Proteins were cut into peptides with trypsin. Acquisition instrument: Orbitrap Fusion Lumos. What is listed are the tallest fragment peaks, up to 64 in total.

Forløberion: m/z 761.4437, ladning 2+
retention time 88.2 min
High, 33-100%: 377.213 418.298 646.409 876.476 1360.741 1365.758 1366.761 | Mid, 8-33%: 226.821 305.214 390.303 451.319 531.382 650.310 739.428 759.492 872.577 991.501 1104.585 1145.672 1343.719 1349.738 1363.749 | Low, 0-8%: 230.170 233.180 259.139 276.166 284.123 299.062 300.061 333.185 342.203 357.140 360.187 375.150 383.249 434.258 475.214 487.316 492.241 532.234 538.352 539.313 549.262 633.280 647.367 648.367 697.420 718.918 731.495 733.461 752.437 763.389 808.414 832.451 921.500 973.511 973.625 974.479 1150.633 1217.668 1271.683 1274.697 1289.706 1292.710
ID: (tmtpro)-ILDLITGDTTR
Conf.: very strong, 99%
Calculated mass: 1520.8735 Da | Error: -0.4 ppm | Explained intensity: 51% | Taxon: Bdellovibrio bacteriovorus | Measured neutral mass: 1520.873 Da | Specificity: one end was not made by the enzyme | Order not shown by the fragments: T10-R11
Peak annotations:
259.139 → y2-NH3
276.166 → y2
305.214 → cleaved tag
342.203 → internal LDL
360.187 → y3-NH3
375.150 → internal TGDT
377.213 → y3
390.303 → a1
418.298 → b1
475.214 → y4-NH3
492.241 → y4
531.382 → b2
532.234 → y5-NH3
549.262 → y5
633.280 → y6-NH3
646.409 → b3
650.310 → y6
731.495 → a4
752.437 → prec-H2O^2
759.492 → b4
763.389 → y7
872.577 → b5
876.476 → y8
973.625 → b6
974.479 → y9-NH3
991.501 → y9
1104.585 → y10
1145.672 → b8